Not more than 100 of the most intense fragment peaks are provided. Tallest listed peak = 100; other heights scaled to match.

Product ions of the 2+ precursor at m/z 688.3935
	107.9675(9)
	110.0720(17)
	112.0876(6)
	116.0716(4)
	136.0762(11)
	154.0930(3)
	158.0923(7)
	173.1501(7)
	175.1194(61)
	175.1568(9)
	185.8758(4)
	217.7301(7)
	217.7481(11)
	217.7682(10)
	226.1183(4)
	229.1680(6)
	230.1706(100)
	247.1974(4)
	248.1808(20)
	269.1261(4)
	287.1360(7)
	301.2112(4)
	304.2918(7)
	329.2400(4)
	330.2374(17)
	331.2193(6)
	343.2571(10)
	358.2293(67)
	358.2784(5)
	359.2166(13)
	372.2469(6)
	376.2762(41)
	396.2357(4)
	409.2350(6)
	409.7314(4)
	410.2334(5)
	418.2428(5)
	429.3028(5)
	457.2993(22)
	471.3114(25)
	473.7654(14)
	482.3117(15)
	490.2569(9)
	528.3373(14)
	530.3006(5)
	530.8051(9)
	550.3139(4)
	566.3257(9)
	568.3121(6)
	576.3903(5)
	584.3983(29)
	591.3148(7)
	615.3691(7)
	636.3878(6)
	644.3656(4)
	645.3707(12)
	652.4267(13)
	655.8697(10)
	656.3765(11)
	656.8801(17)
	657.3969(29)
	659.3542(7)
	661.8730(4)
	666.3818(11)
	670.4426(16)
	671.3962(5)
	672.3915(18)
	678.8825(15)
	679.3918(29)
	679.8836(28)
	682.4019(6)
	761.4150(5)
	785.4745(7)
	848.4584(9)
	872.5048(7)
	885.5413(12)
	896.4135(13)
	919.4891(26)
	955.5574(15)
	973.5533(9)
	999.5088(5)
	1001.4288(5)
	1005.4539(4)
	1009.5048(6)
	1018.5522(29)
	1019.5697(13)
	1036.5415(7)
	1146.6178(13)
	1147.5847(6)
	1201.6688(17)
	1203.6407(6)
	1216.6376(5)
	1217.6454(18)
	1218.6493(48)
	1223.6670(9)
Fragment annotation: 112.0876 imm. R-17 | 158.0923 y1-17 | 175.1194 y1 | 230.1706 whole tag | 287.1360 y2-17 | 330.2374 a1 | 358.2293 b1 | 429.3028 a2 | 457.2993 b2 | 528.3373 b3 | 591.3148 y5 | 615.3691 b4 | 672.3915 b5 | 679.3918 p-18^2+ | 679.8836 p-17^2+ | 761.4150 y7 | 785.4745 b6 | 848.4584 y8 | 872.5048 b7 | 919.4891 y9 | 955.5574 b8-18 | 973.5533 b8 | 1018.5522 y10 | 1201.6688 b10
Best match: (+229.16)-QVASGLSTVER (prob. 99%)
Mods: a TMT 6/10/11-plex tag on the N-terminus | Theoretical neutral mass: 1374.7670 Da | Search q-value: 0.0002 | From protein: Laminin subunit gamma 3 (Lamc3, A0ABK0LIN4) | Residues: 1523-1533 | Stretches of unproven order: V9-E10

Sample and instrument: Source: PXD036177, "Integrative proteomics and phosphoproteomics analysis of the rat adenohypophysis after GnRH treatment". The sample comes from Rattus norvegicus. The sample: material: adenohypophysis; multiplexed conditions: negative control and GnRH (gonadorelin) treated. Protease: trypsin. The measurements used Q Exactive HF as the mass spectrometer and HCD for fragmentation.